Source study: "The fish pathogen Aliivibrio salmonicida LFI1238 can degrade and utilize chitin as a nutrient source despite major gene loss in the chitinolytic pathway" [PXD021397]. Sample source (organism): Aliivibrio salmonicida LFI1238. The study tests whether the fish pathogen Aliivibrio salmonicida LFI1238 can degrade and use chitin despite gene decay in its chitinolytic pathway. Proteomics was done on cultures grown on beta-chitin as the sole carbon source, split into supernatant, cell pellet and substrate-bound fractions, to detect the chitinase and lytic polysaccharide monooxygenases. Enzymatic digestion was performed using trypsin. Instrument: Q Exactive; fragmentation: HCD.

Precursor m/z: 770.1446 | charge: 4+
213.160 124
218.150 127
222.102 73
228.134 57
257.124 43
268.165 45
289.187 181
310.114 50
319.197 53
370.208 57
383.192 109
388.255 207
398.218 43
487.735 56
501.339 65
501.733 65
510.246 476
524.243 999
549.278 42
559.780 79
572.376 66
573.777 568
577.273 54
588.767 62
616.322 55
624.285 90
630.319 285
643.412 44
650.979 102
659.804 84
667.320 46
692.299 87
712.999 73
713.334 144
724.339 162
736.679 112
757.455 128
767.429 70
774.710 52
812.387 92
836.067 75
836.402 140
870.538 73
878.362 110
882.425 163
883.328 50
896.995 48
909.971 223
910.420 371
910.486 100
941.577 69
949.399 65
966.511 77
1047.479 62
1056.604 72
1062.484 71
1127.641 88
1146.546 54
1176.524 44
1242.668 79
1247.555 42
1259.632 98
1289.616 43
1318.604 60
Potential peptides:
1) RFEAYGWHVIPAVDGHDADAINAAIVAAK, very high
Molecular formula: C140H209N39O40 | Mass error: -0.8 ppm | Share of listed intensity explained: 73% | Cleavages seen: 18 of 28 | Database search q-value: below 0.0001 | Measured neutral mass: 3076.549 Da | Stretches of unproven order: R1-Y5, P11-H16, A28-K29
What each peak is: 213.160 -> internal VI, 218.150 -> y2, 228.134 -> internal IN, 257.124 -> internal NAA, 268.165 -> internal PAV, 289.187 -> y3, 310.114 -> internal DGH, 370.208 -> internal AINA, 383.192 -> internal PAVD, 388.255 -> y4, 501.339 -> y5, 524.243 -> b8 2+, 572.376 -> y6, 573.777 -> b9 2+, 577.273 -> internal PAVDGH, 630.319 -> b10 2+, 643.412 -> y7, 650.979 -> b17 3+, 667.320 -> b5, 712.999 -> b19 3+, 713.334 -> b19 3+ isotope, 724.339 -> b6, 736.679 -> b20 3+, 757.455 -> y8, 812.387 -> b22 3+, 836.067 -> b23 3+, 836.402 -> b23 3+ isotope, 870.538 -> y9, 882.425 -> a7, 909.971 -> y19 2+, 910.420 -> b7, 941.577 -> y10, 966.511 -> y20 2+, 1047.479 -> b8, 1056.604 -> y11, 1127.641 -> y12, 1146.546 -> b9, 1242.668 -> y13, 1259.632 -> b10